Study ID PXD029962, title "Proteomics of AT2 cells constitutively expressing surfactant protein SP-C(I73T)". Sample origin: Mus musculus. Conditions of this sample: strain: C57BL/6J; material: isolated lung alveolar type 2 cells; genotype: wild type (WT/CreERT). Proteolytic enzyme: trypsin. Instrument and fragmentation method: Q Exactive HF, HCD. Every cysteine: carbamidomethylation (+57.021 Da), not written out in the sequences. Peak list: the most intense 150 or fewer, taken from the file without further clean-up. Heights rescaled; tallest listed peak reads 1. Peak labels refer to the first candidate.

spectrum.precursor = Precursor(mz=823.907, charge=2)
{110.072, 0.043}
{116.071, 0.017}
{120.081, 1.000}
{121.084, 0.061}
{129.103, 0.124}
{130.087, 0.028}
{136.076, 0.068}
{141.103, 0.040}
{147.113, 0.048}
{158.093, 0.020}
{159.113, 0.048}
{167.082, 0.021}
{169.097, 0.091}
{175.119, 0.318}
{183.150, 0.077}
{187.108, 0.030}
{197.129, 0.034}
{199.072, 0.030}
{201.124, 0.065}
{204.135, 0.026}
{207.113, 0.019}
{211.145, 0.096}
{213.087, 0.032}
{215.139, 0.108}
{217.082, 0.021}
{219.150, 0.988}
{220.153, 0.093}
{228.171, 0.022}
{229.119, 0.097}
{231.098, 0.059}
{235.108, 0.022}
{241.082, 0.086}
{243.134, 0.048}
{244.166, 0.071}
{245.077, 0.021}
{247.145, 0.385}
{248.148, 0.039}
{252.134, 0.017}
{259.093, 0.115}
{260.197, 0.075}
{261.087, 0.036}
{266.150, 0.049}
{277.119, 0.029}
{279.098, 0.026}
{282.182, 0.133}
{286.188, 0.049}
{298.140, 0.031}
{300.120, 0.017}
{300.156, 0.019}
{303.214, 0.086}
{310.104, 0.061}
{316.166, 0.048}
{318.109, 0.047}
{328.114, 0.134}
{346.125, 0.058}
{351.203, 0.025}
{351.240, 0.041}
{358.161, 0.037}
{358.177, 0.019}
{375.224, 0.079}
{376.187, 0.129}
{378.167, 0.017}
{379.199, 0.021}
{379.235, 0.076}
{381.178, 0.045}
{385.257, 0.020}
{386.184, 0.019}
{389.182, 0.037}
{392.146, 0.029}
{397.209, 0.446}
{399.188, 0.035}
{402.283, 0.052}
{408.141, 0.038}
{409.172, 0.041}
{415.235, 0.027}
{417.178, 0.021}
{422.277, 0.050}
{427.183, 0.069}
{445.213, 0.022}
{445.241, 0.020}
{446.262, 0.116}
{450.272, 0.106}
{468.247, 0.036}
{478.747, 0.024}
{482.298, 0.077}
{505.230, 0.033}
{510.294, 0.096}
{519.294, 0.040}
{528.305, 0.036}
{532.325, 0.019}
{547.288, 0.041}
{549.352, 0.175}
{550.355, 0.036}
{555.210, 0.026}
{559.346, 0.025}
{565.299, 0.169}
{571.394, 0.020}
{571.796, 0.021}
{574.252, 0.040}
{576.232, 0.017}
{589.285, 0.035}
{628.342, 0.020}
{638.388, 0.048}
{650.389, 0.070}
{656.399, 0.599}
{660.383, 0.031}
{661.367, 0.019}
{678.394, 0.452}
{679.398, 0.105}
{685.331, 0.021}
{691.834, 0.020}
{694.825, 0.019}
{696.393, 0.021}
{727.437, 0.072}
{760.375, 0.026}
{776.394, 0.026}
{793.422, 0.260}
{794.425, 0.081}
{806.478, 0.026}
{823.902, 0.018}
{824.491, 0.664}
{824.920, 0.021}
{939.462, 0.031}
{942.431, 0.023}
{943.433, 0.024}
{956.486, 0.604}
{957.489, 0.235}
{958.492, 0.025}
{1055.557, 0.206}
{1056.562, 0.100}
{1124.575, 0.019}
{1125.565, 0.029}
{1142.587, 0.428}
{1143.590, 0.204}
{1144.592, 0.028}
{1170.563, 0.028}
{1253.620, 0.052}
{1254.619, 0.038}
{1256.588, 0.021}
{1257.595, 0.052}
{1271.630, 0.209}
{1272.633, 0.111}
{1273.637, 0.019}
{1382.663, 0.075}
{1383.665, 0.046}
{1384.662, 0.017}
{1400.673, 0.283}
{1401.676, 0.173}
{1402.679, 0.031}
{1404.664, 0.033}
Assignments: 175.12 y1 +R; 303.21 y2 +K; 402.28 y3 +V; 549.35 y4 +F; 678.39 y5 +E; 793.42 y6 +D; 956.49 y7 +Y; 478.75 y7++; 1055.56 y8 +V; 1142.59 y9 +S; 571.80 y9++; 1271.63 y10 +E; 1400.67 y11 +E; 247.15 b2 +FV; 376.19 b3 +E; 505.23 b4 +E; 158.09 y1-NH3; 286.19 y2-NH3; 385.26 y3-NH3; 532.33 y4-NH3; 660.38 y5-H2O; 661.37 y5-NH3; 776.39 y6-NH3; 939.46 y7-NH3; 1124.58 y9-H2O; 1125.57 y9-NH3; 1253.62 y10-H2O; 1382.66 y11-H2O; 691.83 y11-H2O++; 358.18 b3-H2O; 574.25 b5-H2O; 219.15 a2; 159.11 internal SV-CO; 169.10 internal SV-H2O; 187.11 internal SV; 199.07 internal ES-H2O; 201.12 internal VE-CO; 217.08 internal ES; 228.17 internal VK; 229.12 internal VE; 231.10 internal EE-CO; 241.08 internal EE-H2O; 245.08 internal DE; 259.09 internal EE; 277.12 internal EF; 279.10 internal YD; 328.11 internal EES-H2O; 346.13 internal EES; 358.16 internal VEE; 378.17 internal VYD; 392.15 internal DEF; 408.14 internal YDE; 555.21 internal YDEF; 120.08 imm. F; 136.08 imm. Y; 121.08 imm. F isotope; 220.15 a2 isotope; 248.15 b2 isotope; 550.36 y4 isotope; 679.40 y5 isotope; 794.43 y6 isotope; 957.49 y7 isotope; 958.49 y7 2nd isotope; 1056.56 y8 isotope; 1143.59 y9 isotope; 1144.59 y9 2nd isotope; 1254.62 y10-H2O isotope; 1272.63 y10 isotope; 1273.64 y10 2nd isotope; 1383.67 y11-H2O isotope; 1384.66 y11-H2O 2nd isotope; 1401.68 y11 isotope; 1402.68 y11 2nd isotope
Matches:
1. FVEESVYDEFVKR (prob. 0.99)
Molecular formula: C76H111N17O24
Calculated monoisotopic mass: 1645.7988 Da
Intensity explained: 63%
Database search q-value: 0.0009
Protein match: Aldehyde dehydrogenase 1A1 (Aldh1a1, P24549)
Precursor neutral mass: 1645.799 Da
Peptide ends: one end was not made by the enzyme
Order not shown by the fragments: F1-V2